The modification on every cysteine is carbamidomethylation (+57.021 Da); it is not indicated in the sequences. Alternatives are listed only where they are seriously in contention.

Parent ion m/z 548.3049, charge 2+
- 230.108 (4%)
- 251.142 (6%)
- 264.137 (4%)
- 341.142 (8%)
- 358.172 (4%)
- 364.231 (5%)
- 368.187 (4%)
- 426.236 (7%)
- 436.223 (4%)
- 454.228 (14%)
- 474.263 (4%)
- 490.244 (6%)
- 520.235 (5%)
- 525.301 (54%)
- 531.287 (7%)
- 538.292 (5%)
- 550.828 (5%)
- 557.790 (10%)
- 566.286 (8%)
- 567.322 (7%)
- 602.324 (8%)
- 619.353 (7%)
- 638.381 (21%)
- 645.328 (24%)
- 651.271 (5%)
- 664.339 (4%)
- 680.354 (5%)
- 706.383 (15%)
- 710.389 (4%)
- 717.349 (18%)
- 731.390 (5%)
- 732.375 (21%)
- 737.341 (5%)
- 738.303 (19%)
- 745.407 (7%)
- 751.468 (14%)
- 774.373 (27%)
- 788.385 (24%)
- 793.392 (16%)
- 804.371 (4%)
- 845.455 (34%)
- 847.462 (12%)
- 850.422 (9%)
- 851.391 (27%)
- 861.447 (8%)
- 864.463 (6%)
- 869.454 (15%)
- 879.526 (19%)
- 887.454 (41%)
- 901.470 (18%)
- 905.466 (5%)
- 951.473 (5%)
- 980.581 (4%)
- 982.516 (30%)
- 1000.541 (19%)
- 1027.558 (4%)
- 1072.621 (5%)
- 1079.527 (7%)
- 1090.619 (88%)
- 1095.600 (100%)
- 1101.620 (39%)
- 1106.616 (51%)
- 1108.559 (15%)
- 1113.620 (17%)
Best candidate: IHLLEEDVK (fairly confident, 90%)
Modifications: none
Chemical formula: C49H82N12O16
Calculated mass: 1094.5972 Da
Intensity explained: 21%
Backbone bonds with an ion: 5 of 8
Protein: CDK5 regulatory subunit-associated protein 2 (Cdk5rap2, Q8K389)
Protein's organism: Mus musculus
Observed mass: 1094.595 Da
Residues whose order the peaks leave open: L4-E5, E6-D7, V8-K9
Peaks accounted for: 358.172 (y6-NH3^2+), 364.231 (b3), 490.244 (y4), 732.375 (y6), 845.455 (y7), 850.422 (b7), 982.516 (y8), 1095.600 (precursor)

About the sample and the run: The sample is from Mus musculus. Cleavage enzyme: trypsin. Instrument = timsTOF Pro 2. Fragment m/z values are singly charged equivalents where a charge could be assigned, and as recorded otherwise.